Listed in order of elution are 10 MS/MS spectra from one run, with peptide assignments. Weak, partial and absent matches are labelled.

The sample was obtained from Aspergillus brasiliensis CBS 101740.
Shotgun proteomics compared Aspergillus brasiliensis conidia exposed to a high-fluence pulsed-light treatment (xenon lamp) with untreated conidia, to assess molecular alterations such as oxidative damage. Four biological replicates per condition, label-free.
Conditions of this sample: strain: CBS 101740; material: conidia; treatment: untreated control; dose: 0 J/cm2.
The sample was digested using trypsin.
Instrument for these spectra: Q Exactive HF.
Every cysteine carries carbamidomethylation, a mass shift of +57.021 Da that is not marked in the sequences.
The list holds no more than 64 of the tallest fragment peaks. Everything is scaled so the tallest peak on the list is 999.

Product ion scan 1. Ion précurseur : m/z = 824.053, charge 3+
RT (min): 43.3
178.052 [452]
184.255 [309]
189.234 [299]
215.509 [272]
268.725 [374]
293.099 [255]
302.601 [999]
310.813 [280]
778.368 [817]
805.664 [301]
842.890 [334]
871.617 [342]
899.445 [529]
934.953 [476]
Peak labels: 778.368 = y16(2+), 842.890 = y17(2+), 899.445 = y18(2+), 934.953 = y19(2+)
Possible sequences:
- ENDELALEGPGAESAAPSADDVRR as its M+1 isotope (toss-up)
- EN(deam)DELALEGPGAESAAPSADDVRR (long shot)
Deamidation and a 13C precursor both add about 1 Da.

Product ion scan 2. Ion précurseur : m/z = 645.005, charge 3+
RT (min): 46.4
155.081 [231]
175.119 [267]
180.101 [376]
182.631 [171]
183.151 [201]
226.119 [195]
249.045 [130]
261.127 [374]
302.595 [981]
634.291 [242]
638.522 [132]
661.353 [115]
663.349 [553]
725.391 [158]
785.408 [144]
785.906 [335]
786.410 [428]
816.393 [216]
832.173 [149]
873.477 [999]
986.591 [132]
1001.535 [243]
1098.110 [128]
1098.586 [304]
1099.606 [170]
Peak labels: 175.119 = y1, 226.119 = internal PGA, 634.291 = b7, 663.349 = y5, 816.393 = b9-18, 873.477 = y7, 1001.535 = y9, 1098.586 = y10
Possible sequences:
- VHGGGPEISPGAPLPEVYR as its M+1 isotope (very likely)
Theoretical neutral mass: 1930.9901 Da | Taxon: Aspergillus brasiliensis

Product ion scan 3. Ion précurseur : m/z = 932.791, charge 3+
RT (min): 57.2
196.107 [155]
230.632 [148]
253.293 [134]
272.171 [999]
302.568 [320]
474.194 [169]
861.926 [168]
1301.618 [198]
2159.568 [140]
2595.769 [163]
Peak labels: 272.171 = y2, 861.926 = b15(2+), 1301.618 = y11
Possible sequences:
- ESLDEQRVDLTHALDETTIQNDPR as its M+1 isotope (toss-up)

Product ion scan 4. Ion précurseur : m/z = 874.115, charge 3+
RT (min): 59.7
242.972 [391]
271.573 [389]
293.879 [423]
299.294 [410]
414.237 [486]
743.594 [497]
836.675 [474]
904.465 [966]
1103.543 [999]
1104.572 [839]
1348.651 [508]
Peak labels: 414.237 = b4, 904.465 = y7, 1103.543 = y20(2+), 1104.572 = y9, 1348.651 = y11
Possible sequences:
- KGDLPISTGTTSIDESLKNAWTER as its M+1 isotope (toss-up)

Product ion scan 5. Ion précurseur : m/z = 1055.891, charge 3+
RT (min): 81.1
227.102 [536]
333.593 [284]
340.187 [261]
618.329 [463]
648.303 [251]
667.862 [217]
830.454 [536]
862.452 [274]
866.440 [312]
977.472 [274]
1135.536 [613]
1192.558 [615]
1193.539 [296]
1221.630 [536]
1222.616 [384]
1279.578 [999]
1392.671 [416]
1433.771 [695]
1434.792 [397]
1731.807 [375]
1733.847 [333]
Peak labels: 227.102 = internal PE, 340.187 = internal PEL, 618.329 = b11(2+), 648.303 = y6, 667.862 = b12(2+), 830.454 = b15(2+), 862.452 = y8, 866.440 = y17(2+), 977.472 = y9, 1135.536 = y11, 1192.558 = y12, 1279.578 = y13, 1392.671 = y14
Possible sequences:
- LSEAVLEKIHDVVPELLSGSADLTGSNNTR as its M+1 isotope (very likely)
Theoretical neutral mass: 3163.6361 Da | Taxon: Aspergillus brasiliensis

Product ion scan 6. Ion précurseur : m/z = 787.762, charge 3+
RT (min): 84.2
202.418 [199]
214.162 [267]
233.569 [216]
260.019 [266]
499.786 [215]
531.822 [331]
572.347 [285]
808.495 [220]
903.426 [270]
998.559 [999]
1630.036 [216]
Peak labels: 499.786 = y9(2+), 572.347 = y5, 998.559 = y9
Possible sequences:
- SNSTLLAGGFGLSGVPDTLINAVR as its M+2 isotope (toss-up)

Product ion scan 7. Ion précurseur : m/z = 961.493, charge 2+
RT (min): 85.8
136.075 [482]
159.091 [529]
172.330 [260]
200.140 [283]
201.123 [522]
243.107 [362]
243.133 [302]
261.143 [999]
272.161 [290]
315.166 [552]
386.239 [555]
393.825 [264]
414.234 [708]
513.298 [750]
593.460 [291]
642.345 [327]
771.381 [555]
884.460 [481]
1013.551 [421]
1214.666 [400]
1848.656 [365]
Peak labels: 136.075 = immonium Y, 201.123 = b2, 243.107 = internal NQ, 243.133 = y2-18, 261.143 = y2, 272.161 = internal ASL, 315.166 = b3, 386.239 = a4, 414.234 = b4, 513.298 = b5, 642.345 = b6, 771.381 = b7, 884.460 = b8
Possible sequences:
- LSNVVEELYTNQASLLE (near certain)
Theoretical neutral mass: 1920.9680 Da | Taxon: Aspergillus brasiliensis | Specificity: one end was not made by the enzyme

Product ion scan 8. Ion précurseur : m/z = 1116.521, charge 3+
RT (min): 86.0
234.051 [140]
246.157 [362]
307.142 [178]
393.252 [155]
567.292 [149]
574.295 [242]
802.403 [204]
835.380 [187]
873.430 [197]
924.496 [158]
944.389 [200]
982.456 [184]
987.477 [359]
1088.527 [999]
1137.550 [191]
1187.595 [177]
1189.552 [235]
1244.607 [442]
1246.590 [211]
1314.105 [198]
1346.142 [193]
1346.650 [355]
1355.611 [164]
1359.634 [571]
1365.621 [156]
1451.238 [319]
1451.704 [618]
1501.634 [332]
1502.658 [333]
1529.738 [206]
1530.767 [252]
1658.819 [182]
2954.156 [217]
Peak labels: 246.157 = y2, 574.295 = y5, 802.403 = y7, 835.380 = b8, 873.430 = y8, 982.456 = b9, 987.477 = y9, 1088.527 = y10, 1187.595 = y11, 1244.607 = y12, 1359.634 = y13, 1365.621 = y24-17(2+), 1501.634 = b13, 1529.738 = y15, 1658.819 = y16
Possible sequences:
- VGPDTEHVFNEEFWEGLDGVTNALDNVDAR as its M+2 isotope (very likely)
Theoretical neutral mass: 3344.5222 Da | Taxon: Aspergillus brasiliensis

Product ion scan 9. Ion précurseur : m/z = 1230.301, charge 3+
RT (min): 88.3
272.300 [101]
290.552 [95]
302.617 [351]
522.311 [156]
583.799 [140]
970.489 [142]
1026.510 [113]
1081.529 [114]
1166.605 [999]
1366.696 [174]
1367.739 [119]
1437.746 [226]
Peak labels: 522.311 = y4, 583.799 = y10(2+), 970.489 = y8, 1166.605 = y10, 1366.696 = y12, 1437.746 = y13
Possible sequences:
- SNGNYIADLDGNVLLDVYAQIASIPVGYNNPHLR as its M+3 isotope (toss-up)
- SN(deam)GNYIADLDGNVLLDVYAQIASIPVGYNNPHLR as its M+2 isotope (long shot)
Deamidation and a 13C precursor both add about 1 Da.

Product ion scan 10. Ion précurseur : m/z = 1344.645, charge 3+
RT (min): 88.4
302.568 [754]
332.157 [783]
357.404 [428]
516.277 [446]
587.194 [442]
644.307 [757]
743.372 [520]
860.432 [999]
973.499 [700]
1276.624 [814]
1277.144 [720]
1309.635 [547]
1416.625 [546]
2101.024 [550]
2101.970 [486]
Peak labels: 644.307 = b6, 743.372 = b7, 860.432 = y7, 2101.024 = y17
Possible sequences:
- NPLDGFVVEDCAVPYALAPLMFSM(ox)LEYLPEM(ox)SRPK (long shot)
- NPLDGFVVEDCAVPYALAPLM(ox)FSMLEYLPEM(ox)SRPK (long shot)
The site of the modification is ambiguous.